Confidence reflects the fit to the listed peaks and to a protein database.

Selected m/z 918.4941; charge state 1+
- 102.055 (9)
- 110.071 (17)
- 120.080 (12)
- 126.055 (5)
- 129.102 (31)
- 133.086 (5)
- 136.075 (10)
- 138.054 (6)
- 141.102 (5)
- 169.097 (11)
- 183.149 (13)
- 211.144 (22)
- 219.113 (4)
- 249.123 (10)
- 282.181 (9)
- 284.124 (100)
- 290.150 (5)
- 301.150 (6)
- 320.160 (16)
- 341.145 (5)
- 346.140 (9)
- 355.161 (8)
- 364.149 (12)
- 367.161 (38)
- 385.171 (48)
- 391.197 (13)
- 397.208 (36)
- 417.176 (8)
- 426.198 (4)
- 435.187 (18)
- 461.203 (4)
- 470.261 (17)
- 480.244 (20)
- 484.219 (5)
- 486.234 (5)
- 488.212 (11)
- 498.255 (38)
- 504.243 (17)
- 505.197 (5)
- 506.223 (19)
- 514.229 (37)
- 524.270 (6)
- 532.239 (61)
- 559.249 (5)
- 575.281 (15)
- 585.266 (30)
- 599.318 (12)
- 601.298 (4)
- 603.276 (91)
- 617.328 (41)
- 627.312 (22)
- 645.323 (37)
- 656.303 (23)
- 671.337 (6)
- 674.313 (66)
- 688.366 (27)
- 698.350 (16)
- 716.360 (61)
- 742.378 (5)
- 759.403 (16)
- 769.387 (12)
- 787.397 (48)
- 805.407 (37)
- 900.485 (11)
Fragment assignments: 805.407 (y8) | 211.144 (b2 +IP) | 282.181 (b3 +A) | 397.208 (b4 +D) | 498.255 (b5 +T) | 645.323 (b6 +F) | 716.360 (b7 +A) | 787.397 (b8 +A) | 480.244 (b5-H2O) | 627.312 (b6-H2O) | 698.350 (b7-H2O) | 769.387 (b8-H2O) | 183.149 (a2) | 470.261 (a5) | 617.328 (a6) | 688.366 (a7) | 759.403 (a8) | 900.485 (precursor-H2O) | 284.124 (internal PAD) | 290.150 (internal FAA) | 320.160 (internal TFA) | 346.140 (internal DTF-H2O) | 364.149 (internal DTF) | 385.171 (internal PADT) | 391.197 (internal TFAA) | 435.187 (internal ADTF) | 532.239 (internal PADTF) | 603.276 (internal PADTFA) | 120.080 (imm(F))
Sequences that fit:
#1 IPADTFAAL 99%
Formula: C43H67N9O13
Precursor mass error: +1.1 ppm
Explained intensity: 65%
Bond coverage: 8 of 8
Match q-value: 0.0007
Organism: Homo sapiens
Precursor neutral mass: 917.487 Da

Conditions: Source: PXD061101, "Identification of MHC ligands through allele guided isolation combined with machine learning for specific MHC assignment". Sample from Homo sapiens. W6/32 immunoprecipitation of MHC class I from CHAPS lysates, TFA elution, split onto C18 Sep-Pak with 5/20/35/50% ACN or sequential elution, C18 desalting; nanoLC (EASY-nLC 1200, C18-AQ, 44 min) on Orbitrap Exploris 480 / Q Exactive, DDA. The workflow contained no protease digestion step. The technique used to fragment the peptides was HCD.